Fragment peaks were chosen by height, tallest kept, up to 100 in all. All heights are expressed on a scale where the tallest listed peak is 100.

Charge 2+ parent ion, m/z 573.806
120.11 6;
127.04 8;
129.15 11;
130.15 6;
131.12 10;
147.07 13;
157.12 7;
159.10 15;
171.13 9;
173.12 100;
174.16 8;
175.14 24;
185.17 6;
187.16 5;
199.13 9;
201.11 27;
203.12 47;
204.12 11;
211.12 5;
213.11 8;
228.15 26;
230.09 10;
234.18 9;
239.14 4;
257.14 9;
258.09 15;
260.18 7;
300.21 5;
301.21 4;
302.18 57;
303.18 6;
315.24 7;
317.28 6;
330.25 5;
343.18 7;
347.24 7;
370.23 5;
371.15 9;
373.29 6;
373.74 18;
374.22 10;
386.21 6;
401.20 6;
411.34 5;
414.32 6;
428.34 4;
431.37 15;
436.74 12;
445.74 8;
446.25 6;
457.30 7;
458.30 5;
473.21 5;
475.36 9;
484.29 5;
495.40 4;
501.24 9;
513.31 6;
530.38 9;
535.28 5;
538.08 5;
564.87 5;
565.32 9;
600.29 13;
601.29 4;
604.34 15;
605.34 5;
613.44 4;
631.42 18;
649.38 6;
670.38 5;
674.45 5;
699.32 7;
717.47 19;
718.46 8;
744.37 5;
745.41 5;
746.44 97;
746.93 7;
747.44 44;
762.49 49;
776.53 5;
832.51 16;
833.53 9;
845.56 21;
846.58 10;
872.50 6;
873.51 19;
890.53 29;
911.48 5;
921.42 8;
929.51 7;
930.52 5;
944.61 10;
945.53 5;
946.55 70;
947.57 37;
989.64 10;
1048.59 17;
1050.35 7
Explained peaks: y1 +K at 147.07, y2 +S at 234.18, y3 +L at 347.24, y4 +Q at 475.36, y5 +E at 604.34, y6 +L at 717.47, y7 +D at 832.51, y8 +N at 946.55, y9++ +I at 530.38, b2 +SI at 201.11, b3 +N at 315.24, y1-H2O at 129.15, y3-NH3 at 330.25, y4-H2O at 457.30, y8-NH3 at 929.51, a2 at 173.12, prec-H2O++ at 564.87, y5 iso1 at 605.34, y6 iso1 at 718.46, y7 iso1 at 833.53, y8-NH3 iso1 at 930.52, y8 iso1 at 947.57
Top hit: SINDLEQLSK
Probability: 0.99
Formula: C48H83N13O19
Share of listed intensity explained: 30%
Bond coverage: 9 of 9
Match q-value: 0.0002
From protein: Transcriptional regulator, RpiR family (Nmar_0167, A9A1U2)
Protein's organism: Nitrosopumilus maritimus
Neutral mass: 1145.597 Da

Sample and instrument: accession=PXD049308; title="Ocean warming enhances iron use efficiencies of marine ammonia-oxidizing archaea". Organism of origin: Nitrosopumilus maritimus SCM1. Experimental condition: strain: SCM1; material: whole cells; medium: trace metal clean medium with 1 mM ammonia. Enzyme: trypsin. The experiment used Orbitrap Fusion as its mass spectrometer. Fragment m/z values are accurate only to about 0.5.